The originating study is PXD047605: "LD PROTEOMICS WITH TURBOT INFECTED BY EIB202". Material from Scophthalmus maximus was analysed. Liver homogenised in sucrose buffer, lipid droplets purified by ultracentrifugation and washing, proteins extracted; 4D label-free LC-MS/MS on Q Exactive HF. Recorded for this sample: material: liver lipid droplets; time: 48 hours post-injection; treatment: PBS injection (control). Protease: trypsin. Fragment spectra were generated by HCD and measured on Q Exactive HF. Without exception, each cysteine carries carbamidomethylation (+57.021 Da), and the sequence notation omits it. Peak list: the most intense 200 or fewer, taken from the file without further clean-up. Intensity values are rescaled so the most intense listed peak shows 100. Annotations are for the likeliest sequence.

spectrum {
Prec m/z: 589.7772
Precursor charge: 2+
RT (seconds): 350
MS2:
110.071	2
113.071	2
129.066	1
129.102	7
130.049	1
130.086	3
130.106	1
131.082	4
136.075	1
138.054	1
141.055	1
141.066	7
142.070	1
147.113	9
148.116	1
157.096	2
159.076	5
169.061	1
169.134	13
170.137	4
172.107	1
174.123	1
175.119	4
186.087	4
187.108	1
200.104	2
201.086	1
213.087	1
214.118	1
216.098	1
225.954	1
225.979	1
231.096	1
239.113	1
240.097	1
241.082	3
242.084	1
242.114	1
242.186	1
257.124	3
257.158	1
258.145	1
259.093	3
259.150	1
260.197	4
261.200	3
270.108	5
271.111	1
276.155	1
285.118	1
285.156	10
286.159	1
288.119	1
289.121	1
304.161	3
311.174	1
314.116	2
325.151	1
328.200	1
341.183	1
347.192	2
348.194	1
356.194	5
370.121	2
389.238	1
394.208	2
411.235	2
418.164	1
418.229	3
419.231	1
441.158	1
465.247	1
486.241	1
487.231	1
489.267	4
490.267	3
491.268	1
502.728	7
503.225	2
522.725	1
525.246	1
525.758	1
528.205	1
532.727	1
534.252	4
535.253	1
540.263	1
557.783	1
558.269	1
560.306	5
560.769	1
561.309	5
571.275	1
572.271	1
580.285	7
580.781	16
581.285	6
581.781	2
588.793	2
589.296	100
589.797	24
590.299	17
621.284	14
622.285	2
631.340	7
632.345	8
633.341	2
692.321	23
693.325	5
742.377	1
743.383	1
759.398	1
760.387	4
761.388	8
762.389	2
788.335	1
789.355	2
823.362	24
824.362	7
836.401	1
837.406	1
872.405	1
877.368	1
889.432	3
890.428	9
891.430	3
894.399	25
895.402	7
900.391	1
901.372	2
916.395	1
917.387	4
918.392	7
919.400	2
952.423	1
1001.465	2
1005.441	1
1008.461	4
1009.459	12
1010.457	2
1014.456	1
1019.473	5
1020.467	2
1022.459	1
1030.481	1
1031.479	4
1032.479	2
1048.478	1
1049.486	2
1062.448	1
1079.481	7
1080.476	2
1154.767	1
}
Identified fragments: a2 = 129.102; a2 isotope = 130.106; internal AS-CO = 131.082; internal AS-H2O = 141.066; internal AS-H2O isotope = 142.070; b2 = 157.096; internal AS = 159.076; internal QA-CO = 172.107; y1 = 175.119; internal GQ = 186.087; internal QA = 200.104; internal TE-H2O = 213.087; internal TE = 231.096; internal EE-H2O = 241.082; internal EE-H2O isotope = 242.084; internal GQA = 257.124; a3 = 257.158; internal EE = 259.093; b3 = 285.156; b3 isotope = 286.159; y2 = 304.161; a4 = 328.200; b4 = 356.194; b5 = 487.231; y9-H2O++ = 502.728; y9-H2O++ isotope = 503.225; y4 = 534.252; y4 isotope = 535.253; b6-H2O = 540.263; b6 = 558.269; y5 = 621.284; y5 isotope = 622.285; y6 = 692.321; y6 isotope = 693.325; y7 = 823.362; y7 isotope = 824.362; y8-NH3 = 877.368; y8 = 894.399; y8 isotope = 895.402; y9-NH3 = 1005.441; y9 = 1022.459; y10-NH3 = 1062.448; y10 = 1079.481; y10 isotope = 1080.476
Rank 1: VGQAMASTEER (0.99)
Modifications: none; Elemental formula: C46H79N15O19S; Error: +0.1 ppm; Share of listed intensity explained: 34%; Bonds covered: 9 of 10; Neutral mass: 1177.540 Da; Stretches of unproven order: T8-E9